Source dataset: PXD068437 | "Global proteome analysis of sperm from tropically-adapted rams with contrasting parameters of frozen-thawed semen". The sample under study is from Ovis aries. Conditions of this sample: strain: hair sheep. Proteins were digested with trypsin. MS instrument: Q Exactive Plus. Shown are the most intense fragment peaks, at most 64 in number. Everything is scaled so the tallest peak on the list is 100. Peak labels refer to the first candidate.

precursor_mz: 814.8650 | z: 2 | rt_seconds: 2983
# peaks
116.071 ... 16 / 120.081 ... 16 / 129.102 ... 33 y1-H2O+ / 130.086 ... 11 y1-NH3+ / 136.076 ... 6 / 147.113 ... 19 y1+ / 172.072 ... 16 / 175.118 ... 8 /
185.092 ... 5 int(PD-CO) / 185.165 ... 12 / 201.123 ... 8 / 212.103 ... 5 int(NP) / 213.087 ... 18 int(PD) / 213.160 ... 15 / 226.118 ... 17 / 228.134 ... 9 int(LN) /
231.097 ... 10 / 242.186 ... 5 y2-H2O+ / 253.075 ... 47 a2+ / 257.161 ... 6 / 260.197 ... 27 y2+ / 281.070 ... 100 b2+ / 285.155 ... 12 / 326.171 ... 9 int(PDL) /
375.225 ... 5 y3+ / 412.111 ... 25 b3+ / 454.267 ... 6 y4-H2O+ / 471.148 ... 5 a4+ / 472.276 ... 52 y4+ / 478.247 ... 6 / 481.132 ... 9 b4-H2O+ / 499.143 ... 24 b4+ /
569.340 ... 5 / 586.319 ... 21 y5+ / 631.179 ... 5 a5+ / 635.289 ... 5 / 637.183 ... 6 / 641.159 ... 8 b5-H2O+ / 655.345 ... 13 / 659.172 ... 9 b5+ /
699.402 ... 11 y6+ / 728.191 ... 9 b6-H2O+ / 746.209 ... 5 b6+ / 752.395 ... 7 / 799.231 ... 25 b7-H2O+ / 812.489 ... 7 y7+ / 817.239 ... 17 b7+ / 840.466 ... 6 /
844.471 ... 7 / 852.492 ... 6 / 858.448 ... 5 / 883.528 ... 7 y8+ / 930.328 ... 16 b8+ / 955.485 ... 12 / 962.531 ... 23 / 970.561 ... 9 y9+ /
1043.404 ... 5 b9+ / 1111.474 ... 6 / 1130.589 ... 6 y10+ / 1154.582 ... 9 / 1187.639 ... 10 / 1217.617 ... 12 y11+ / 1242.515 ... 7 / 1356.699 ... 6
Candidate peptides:
  C(pyrocam)HMSC(cam)SALLNPDLK 75%